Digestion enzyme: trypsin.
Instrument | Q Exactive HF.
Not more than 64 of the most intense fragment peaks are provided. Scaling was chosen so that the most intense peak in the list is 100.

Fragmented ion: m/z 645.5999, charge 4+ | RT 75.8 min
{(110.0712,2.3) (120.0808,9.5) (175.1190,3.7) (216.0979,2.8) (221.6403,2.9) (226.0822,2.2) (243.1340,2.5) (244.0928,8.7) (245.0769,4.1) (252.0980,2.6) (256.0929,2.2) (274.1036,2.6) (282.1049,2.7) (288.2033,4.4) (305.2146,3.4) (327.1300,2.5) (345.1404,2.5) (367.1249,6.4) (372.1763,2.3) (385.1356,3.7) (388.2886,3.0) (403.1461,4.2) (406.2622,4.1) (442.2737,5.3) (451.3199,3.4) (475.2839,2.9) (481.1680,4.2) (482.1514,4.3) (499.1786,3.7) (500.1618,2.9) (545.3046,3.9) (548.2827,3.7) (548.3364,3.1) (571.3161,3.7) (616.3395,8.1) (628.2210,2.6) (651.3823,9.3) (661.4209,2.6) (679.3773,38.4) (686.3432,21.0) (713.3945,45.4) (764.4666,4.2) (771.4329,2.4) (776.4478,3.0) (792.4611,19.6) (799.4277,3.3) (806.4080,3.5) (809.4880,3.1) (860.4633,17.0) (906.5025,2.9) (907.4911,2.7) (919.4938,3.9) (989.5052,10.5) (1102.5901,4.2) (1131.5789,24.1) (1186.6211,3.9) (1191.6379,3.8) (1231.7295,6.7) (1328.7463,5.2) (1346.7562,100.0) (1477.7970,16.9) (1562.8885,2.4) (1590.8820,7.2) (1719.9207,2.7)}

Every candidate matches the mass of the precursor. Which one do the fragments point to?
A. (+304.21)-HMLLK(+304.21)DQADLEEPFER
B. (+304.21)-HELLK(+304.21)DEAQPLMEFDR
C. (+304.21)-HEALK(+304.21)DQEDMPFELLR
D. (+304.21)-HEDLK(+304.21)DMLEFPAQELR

D, that is, (+304.21)-HEDLK(+304.21)DMLEFPAQELR. For the b and y ions, the match counts are 4 for A, 4 for B, 5 for C and 18 for D.

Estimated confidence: confident, 99%
Fragment annotation: b6 1346.7562 | y6 713.3945 | internal-K(+304.21)DM 679.3773 | b3 686.3432 | internal-LK(+304.21)DM 792.4611 | y7 860.4633 | b7 1477.7970 | y8 989.5052 | imm F 120.0808 | y5 616.3395 | b8 1590.8820 | b5 1231.7295 | b1 442.2737 | b6-H2O 1328.7463 | y2 288.2033 | y9 1102.5901 | internal-ED 245.0769 | y4 545.3046 | y1 175.1190 | b2 571.3161 | whole tag 305.2146 | b4 799.4277 | internal-K(+304.21)D 548.3364 | internal-DLK(+304.21)D 776.4478 | b1²⁺ 221.6403 | b9 1719.9207 | internal-DLK(+304.21) 661.4209 | internal-LE 243.1340 | a8 1562.8885 | a4 771.4329 | imm H 110.0712